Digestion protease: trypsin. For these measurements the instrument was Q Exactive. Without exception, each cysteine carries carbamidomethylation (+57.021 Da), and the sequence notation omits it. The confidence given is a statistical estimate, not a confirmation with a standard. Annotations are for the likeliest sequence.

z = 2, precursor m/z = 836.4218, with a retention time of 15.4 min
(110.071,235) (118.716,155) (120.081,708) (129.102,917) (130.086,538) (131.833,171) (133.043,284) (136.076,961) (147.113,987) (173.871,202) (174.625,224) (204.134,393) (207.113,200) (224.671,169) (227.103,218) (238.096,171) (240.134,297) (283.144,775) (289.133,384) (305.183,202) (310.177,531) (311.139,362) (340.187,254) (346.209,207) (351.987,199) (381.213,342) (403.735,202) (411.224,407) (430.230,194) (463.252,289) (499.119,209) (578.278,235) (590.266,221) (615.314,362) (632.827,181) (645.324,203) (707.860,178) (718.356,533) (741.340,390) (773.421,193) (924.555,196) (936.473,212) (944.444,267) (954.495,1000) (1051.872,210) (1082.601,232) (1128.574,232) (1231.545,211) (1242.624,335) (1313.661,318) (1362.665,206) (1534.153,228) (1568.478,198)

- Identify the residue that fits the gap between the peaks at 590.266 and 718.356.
  Observed difference: 128.090. Matching residue: lysine (K). Residue mass: 128.095.

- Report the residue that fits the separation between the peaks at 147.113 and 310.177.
  They sit 163.064 apart, and that matches tyrosine (Y) (residue mass 163.063).

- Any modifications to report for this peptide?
  None.

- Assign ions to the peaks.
  y(8)+ 954.495 | y(1)+ 147.113 | immonium Y 136.076 | y(1)-H2O+ 129.102 | y(1)-NH3+ 130.086 | b(6)+ 718.356 | y(2)+ 310.177 | internal PEIA 411.224 | internal CK 289.133 | y(5)+ 615.314 | y(3)+ 381.213 | y(10)+ 1242.624 | y(11)+ 1313.661 | b(2)-H2O+ 240.134 | immonium C(cam) 133.043 | b(8)+ 944.444 | internal PEI 340.187 | y(9)+ 1082.601 | b(10)+ 1128.574 | b(5)+ 590.266 | internal PE 227.103 | y(8)-H2O+ 936.473 | b(12)+ 1362.665 | internal PEIAYA 645.324 | b(4)+ 430.230 | y(12)++ 707.860

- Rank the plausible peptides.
  KETACKPEIAYAYK - near certain

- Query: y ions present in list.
  y1, y2, y3, y5, y8, y9, y10, y11 and y12.

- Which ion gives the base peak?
  The ion observed at m/z 954.495 is y(8)+. It represents the last 8 residues (PEIAYAYK), charge 1+.

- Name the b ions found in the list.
  b4, b5, b6, b8, b10 and b12.

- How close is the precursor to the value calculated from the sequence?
  Since the calculated m/z is 836.4242, the error works out to -2.8 ppm.